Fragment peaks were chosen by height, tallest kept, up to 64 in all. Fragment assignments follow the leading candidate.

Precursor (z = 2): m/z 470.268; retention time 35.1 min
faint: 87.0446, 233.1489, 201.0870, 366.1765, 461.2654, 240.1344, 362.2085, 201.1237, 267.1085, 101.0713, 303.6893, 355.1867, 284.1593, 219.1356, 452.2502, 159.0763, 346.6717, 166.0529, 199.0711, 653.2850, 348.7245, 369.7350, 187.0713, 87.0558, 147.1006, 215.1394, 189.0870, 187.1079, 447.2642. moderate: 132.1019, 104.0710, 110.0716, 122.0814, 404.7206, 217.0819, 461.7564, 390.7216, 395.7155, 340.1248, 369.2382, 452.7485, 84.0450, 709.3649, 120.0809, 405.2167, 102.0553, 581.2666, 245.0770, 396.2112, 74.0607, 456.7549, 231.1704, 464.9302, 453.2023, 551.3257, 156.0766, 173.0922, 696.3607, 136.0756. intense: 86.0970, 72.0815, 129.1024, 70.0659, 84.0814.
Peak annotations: 132.1019 y1, 231.1704 y2, 369.2382 y6(2+), 340.1248 b3, 453.2023 b4, 581.2666 b5, 709.3649 b6, 355.1867 b6(2+), 404.7206 b7(2+), 346.6717 b6-NH3(2+), 395.7155 b7-H2O(2+), 396.2112 b7-NH3(2+), 461.2654 p-H2O(2+), 461.7564 p-NH3(2+), 366.1765 internal-DHI, 72.0815 Imm-V, 84.0450 Imm-Q-NH3, 84.0814 Imm-K-NH3, 86.0970 Imm-L/I, 101.0713 Imm-Q, 110.0716 Imm-H
Rank 1: SDHIQKVL
Confidence: secure
Mods: none; Formula: C41H70N12O13; Theoretical neutral mass: 938.5185 Da; Bonds covered: 6 of 7; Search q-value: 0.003; Protein match: Coatomer subunit gamma-2 (COPG2, Q9UBF2); Taxon: Homo sapiens; Precursor neutral mass: 938.521 Da

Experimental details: The sample analysed here came from Homo sapiens. Experimental condition: strain: HMy2.C1R transfected with HLA-B*40:02; material: B lymphoblastoid cells; extract: HLA class I-bound peptides (W6/32 immunoaffinity, acid elution). Peptides analyzed as is, no protease digest. Fragmentation by HCD; spectra measured on Q Exactive.